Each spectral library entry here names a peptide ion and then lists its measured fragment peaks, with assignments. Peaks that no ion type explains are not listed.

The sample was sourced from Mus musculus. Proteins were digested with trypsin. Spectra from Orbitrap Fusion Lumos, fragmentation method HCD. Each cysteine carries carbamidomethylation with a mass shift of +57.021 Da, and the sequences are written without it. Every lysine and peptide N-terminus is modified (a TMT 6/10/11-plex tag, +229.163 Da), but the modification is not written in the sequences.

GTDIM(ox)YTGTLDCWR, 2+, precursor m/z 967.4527
159.092 : 6 immonium W / 175.119 : 12 y1 / 230.170 : 15 tag ion / 287.192 : 6 b1 /
344.172 : 7 y2-NH3 / 360.245 : 6 a2 / 388.240 : 5 b2 / 475.272 : 5 a3 /
503.267 : 74 b3 / 504.203 : 6 y3-NH3 / 521.230 : 53 y3 / 588.356 : 22 a4 /
616.351 : 19 b4 / 699.388 : 17 b5-CH4SO / 749.341 : 5 y5 / 763.386 : 5 b5 /
862.452 : 11 b6-CH4SO / 907.411 : 24 y7 / 926.449 : 9 b6 / 935.454 : 100 parent-CH4SO^2 /
963.499 : 6 b7-CH4SO / 1008.457 : 9 y8 / 1020.521 : 5 b8-CH4SO / 1121.568 : 6 b9-CH4SO /
1171.520 : 12 y9 / 1254.558 : 18 y10-CH4SO / 1349.677 : 13 b11-CH4SO / 1367.641 : 28 y11-CH4SO /
1482.669 : 5 y12-CH4SO
How sure: 99%

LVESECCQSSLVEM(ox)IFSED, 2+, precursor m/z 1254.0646
120.081 : 34 immonium F / 230.170 : 41 tag ion / 343.254 : 42 b1 / 408.197 : 22 internal M(ox)IF /
442.323 : 36 b2 / 571.365 : 44 b3 / 658.397 : 34 b4 / 787.441 : 100 b5 /
947.469 : 82 b6 / 1079.509 : 29 a7 / 1107.502 : 48 b7 / 1207.571 : 23 a8 /
1235.562 : 62 b8 / 1322.590 : 36 b9 / 1381.628 : 28 a10 / 1391.613 : 70 b10-H2O /
1409.626 : 64 b10 / 1494.718 : 26 a11 / 1504.700 : 28 b11-H2O / 1522.711 : 51 b11
How sure: 99%

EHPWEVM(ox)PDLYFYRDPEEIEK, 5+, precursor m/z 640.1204
120.081 : 13 immonium F / 136.076 : 38 immonium Y / 213.087 : 31 internal PD / 230.170 : 17 tag ion /
359.213 : 17 b1 / 376.276 : 58 y1 / 390.206 : 16 b4^2 / 413.183 : 12 internal PWE /
454.728 : 100 b5^2 / 468.277 : 14 a2 / 487.308 : 13 y2-H2O / 496.272 : 89 b2 /
504.262 : 77 b6^2 / 505.319 : 98 y2 / 577.780 : 71 b7^2 / 582.268 : 11 internal FYRD /
618.403 : 24 y3 / 683.820 : 23 b9^2 / 704.370 : 21 y9^2 / 747.446 : 12 y4 /
777.905 : 55 y10^2 / 859.435 : 37 y11^2 / 908.447 : 31 b5 / 915.978 : 14 y12^2 /
973.541 : 23 y6 / 1007.516 : 22 b6 / 1154.549 : 12 b7
How sure: 99%

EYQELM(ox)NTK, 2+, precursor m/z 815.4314
230.170 : 24 tag ion / 331.218 : 7 a1 / 359.213 : 17 b1 / 376.276 : 10 y1 /
477.324 : 6 y2 / 494.282 : 5 a2 / 522.277 : 9 b2 / 591.367 : 9 y3 /
622.340 : 5 a3 / 650.335 : 14 b3 / 674.404 : 15 y4-CH4SO / 751.383 : 10 a4 /
779.378 : 28 b4 / 783.433 : 100 parent-CH4SO^2 / 787.488 : 11 y5-CH4SO / 864.467 : 7 a5 /
892.462 : 17 b5 / 916.531 : 8 y6-CH4SO / 975.499 : 8 b6-CH4SO / 1044.589 : 5 y7-CH4SO /
1089.542 : 5 b7-CH4SO / 1190.597 : 3 b8-CH4SO / 1207.651 : 8 y8-CH4SO
How sure: 99%